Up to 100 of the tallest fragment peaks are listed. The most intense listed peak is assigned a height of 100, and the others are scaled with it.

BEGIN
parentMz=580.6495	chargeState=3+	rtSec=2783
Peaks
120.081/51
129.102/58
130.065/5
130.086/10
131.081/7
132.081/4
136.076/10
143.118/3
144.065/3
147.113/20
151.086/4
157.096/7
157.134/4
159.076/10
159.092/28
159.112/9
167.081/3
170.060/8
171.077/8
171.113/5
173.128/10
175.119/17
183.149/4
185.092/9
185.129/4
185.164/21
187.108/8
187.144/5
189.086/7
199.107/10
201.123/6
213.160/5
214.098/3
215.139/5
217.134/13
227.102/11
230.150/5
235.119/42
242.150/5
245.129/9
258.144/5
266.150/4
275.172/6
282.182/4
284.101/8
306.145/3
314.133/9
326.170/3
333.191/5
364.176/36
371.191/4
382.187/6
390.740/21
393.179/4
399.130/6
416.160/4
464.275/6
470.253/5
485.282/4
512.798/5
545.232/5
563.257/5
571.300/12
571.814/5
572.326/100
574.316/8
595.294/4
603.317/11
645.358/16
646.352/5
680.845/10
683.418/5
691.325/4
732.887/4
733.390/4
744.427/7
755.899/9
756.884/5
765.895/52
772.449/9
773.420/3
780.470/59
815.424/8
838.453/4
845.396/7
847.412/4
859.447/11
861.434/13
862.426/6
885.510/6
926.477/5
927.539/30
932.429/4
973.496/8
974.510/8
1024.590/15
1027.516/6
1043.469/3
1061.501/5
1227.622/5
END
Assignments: {"129.102": "y1-H2O", "130.086": "y1-NH3", "147.113": "y1", "199.107": "b4-NH3 2+", "230.150": "b2", "603.317": "y5", "755.899": "y14 2+", "926.477": "y8", "1027.516": "y9"}
ID: KTPSVSLTSVHPDLMK
ID confidence: 90%
Elemental formula: C76H130N20O24S; Calculated mass: 1738.9288 Da; Cleavages seen: 5 of 15; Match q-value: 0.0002; Protein match: Vacuolar fusion protein CCZ1 homolog (CCZ1, P86791); Location: 396-411; Neutral mass: 1738.927 Da; Stretches of unproven order: K1-T2, P3-L7, S9-H11, P12-M15

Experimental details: Source organism: Homo sapiens. Sample conditions: strain: HEK293; material: cell lysate; extract: GFP-Trap affinity pull-down. Cleaved with trypsin. Acquired on Q Exactive HF-X with HCD.